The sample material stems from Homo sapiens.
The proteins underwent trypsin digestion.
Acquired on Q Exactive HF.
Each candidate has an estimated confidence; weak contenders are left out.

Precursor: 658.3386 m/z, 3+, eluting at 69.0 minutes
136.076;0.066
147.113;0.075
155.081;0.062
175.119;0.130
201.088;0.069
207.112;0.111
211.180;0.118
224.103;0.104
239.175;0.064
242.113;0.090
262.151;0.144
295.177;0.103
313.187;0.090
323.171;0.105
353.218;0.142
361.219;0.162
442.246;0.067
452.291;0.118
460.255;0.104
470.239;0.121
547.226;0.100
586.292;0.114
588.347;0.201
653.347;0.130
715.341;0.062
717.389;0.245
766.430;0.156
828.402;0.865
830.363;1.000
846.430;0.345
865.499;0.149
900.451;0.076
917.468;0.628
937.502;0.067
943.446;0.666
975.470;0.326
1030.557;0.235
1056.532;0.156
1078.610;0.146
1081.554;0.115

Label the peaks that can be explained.
175.119	y(1)
262.151	y(2)
361.219	y(3)
588.347	y(5)
717.389	y(6)
846.430	y(7)
917.468	y(8)
1030.557	y(9)
586.292	b(5)
715.341	b(6)
830.363	b(7)
943.446	b(8)
1056.532	b(9)
201.088	internal AE

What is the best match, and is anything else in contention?
RSNLDEDIIAEENIVSR (very high, 99%)